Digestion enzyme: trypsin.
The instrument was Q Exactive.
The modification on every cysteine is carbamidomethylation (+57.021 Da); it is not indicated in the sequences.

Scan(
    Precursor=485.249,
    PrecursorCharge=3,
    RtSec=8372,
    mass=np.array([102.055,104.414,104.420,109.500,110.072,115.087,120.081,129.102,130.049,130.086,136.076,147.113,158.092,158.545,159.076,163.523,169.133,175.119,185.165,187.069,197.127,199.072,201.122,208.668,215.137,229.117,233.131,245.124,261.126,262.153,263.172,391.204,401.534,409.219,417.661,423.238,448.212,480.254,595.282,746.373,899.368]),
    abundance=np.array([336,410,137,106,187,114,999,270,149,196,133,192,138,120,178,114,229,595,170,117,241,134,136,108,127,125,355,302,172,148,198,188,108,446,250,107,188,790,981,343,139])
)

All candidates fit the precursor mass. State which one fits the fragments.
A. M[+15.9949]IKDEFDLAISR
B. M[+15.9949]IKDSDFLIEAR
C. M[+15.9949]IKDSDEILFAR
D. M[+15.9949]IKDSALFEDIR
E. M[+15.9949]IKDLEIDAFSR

The answer is E.

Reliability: confident, 99%
Peak labels: 102.055: imm. E, 120.081: imm. F, 158.092: y(1)-NH3+, 159.076: int(DA-CO), 175.119: y(1)+, 187.069: int(DA), 197.127: b(2)-CH4SO+, 201.122: int(DL-CO), 229.117: int(DL), 233.131: a(2)+, 245.124: y(2)-NH3+, 261.126: b(2)+, 262.153: y(2)+, 391.204: y(3)-H2O+, 409.219: y(3)+, 480.254: y(4)+, 595.282: y(5)+, 746.373: b(6)+